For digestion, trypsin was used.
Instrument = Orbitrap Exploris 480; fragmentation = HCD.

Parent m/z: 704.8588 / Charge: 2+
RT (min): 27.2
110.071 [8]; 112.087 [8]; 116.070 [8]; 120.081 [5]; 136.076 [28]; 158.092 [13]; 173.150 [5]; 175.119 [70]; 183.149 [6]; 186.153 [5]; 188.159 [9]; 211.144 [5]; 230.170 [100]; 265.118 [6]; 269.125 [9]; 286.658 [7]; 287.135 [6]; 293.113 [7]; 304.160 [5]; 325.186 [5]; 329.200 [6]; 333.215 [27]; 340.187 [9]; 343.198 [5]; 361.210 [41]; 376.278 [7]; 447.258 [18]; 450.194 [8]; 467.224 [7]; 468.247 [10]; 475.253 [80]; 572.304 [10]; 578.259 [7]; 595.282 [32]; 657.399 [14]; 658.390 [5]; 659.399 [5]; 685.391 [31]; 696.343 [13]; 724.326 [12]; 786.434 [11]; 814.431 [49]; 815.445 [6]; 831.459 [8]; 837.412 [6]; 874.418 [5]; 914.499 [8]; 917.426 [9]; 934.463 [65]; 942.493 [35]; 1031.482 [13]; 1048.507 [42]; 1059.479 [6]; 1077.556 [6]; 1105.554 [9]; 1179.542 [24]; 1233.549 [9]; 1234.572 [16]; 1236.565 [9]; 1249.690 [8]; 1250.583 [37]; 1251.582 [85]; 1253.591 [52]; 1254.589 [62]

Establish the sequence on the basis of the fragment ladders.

With m/z 704.8588 and charge 2+, the precursor has a neutral mass of 1407.703 Da.

y ions in order from the C-terminus, measured from water plus a proton (19.018):
y1 175.119: +156.101 = R
y2 304.160: +129.041 = E
y3 467.224: +163.064 = Y
y4 595.282: +128.058 = Q
y5 724.326: +129.044 = E
y6 837.412: +113.086 = L/I
y7 934.463: +97.051 = P
y8 1048.507: +114.044 = N
Spacing between the final y ion and MH+: 360.20 = M with the terminal +229.16

b-ion ladder, read starting at the N-terminus, from a single proton (1.007):
b1 361.210: +360.203 = M with the terminal +229.16
b2 475.253: +114.043 = N
b3 572.304: +97.051 = P
b4 685.391: +113.087 = L/I
b5 814.431: +129.040 = E
b6 942.493: +128.062 = Q
b7 1105.554: +163.061 = Y
Step from the last b ion to MH+ less water: 285.15 = a gap that could be E + R, or V + W

Peptide match (tmt)-MNPLEQYER; calc. mass 1407.702 Da. The steps do not tell L from I, so the letters chosen there are not shown by the ladders.

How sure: high, 99%
Peak identities: 230.170: cleaved tag, 475.253: b2, 175.119: y1, 934.463: y7, 814.431: b5, 1048.507: y8, 361.210: b1, 942.493: b6, 595.282: y4, 685.391: b4, 136.076: Imm-Y, 333.215: a1, 447.258: a2, 657.399: a4, 696.343: p-NH3^2, 1031.482: y8-NH3, 158.092: y1-NH3, 724.326: y5, 786.434: a5, 468.247: internal PLEQ, 572.304: b3, 340.187: internal PLE, 1105.554: b7, 914.499: a6, 112.087: Imm-R-NH3, 450.194: y3-NH3, 293.113: internal YE, 467.224: y3, 578.259: y4-NH3, 287.135: y2-NH3, 1077.556: a7, 265.118: internal YE-CO, 183.149: internal PL-CO, 837.412: y6, 325.186: internal NPL, 304.160: y2, 211.144: internal PL